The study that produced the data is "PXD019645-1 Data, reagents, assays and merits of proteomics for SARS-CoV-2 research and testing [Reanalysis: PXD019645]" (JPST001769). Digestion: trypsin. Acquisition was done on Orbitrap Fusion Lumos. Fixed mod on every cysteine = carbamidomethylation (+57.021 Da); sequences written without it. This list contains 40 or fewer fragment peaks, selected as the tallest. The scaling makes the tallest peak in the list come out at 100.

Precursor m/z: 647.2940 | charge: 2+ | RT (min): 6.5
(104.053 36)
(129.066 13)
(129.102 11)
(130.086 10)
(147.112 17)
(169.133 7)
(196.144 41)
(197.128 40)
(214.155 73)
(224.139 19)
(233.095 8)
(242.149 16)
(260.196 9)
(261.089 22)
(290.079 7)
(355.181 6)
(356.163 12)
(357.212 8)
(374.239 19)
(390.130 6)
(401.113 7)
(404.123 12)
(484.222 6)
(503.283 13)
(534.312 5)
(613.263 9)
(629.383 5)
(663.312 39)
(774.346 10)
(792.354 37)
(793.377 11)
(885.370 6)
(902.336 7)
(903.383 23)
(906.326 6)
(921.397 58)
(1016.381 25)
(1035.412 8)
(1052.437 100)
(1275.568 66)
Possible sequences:
1. QIMEECENLK - very strong, 99%
Mods: only the fixed ones; Bonds covered: 8 of 9
Fragment matches: 104.053: Imm-M, 129.102: y1-H2O, 130.086: y1-NH3, 147.112: y1, 214.155: a2, 224.139: b2-H2O, 233.095: internal-ME-CO, 242.149: b2, 260.196: y2, 261.089: internal-ME, 290.079: internal-EC, 355.181: b3-H2O, 356.163: b3-NH3, 357.212: y3-NH3, 374.239: y3, 390.130: internal-MEE, 404.123: internal-CEN, 484.222: b4-H2O, 503.283: y4, 613.263: b5-H2O, 663.312: y5, 774.346: y6-H2O, 792.354: y6, 902.336: b7-H2O, 903.383: y7-H2O, 921.397: y7, 1016.381: b8-H2O, 1035.412: y8-NH3, 1052.437: y8